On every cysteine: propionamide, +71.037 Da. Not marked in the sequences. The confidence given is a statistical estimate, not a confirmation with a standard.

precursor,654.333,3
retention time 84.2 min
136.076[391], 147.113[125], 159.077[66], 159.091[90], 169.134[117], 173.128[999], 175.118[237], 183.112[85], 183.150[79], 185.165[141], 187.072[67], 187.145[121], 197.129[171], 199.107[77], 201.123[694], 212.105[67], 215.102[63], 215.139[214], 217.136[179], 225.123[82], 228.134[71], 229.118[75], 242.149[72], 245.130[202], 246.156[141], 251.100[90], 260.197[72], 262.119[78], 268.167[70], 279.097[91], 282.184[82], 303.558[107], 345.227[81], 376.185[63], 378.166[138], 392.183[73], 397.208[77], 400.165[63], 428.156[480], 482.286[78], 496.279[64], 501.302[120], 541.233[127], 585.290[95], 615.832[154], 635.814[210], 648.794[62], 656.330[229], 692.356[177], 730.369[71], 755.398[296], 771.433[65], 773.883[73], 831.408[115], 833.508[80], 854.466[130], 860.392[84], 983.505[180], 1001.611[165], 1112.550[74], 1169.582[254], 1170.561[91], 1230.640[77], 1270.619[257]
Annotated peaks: 175.118: y1 +R; 246.156: y2 +A; 345.227: y3 +V; 482.286: y4 +H; 656.330: y5 +C; 755.398: y6 +V; 854.466: y7 +V; 983.505: y8 +E; 1112.550: y9 +E; 1169.582: y10 +G; 585.290: y10++; 1270.619: y11 +T; 635.814: y11++; 692.356: y12++ +L; 773.883: y13++ +Y; 831.408: y14++ +D; 201.123: b2 +SL; 183.112: b2-H2O; 282.184: b3-H2O; 397.208: b4-H2O; 173.128: a2; 159.077: internal TG; 187.072: internal GE; 187.145: internal LT-CO; 197.129: internal LT-H2O; 215.102: internal VD; 215.139: internal LT; 229.118: internal EV; 251.100: internal DY-CO; 279.097: internal DY; 378.166: internal VDY; 392.183: internal DYL; 136.076: Imm-Y
Candidate peptides:
  SLVDYLTGEEVVCHVAR [99%]
Mods: only the fixed ones | Explained intensity: 64% | Source protein: Large ribosomal subunit protein mL44 (MRPL44, Q2KIS2) | Position in protein: 155-171 | Protein's organism: Bos taurus | Observed mass: 1959.977 Da | Order not fixed by the main ion series: S1-L2

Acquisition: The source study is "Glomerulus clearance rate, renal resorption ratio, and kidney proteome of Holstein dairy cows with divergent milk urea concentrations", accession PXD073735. Species of origin: Bos taurus. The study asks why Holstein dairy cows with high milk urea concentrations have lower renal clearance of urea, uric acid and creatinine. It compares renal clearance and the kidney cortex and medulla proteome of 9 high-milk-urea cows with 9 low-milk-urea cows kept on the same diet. The sample: strain: German Holstein; material: kidney cortex and medulla; medium: total mixed ration, 15% crude protein. For digestion, trypsin was used. MS instrument: Q Exactive HF.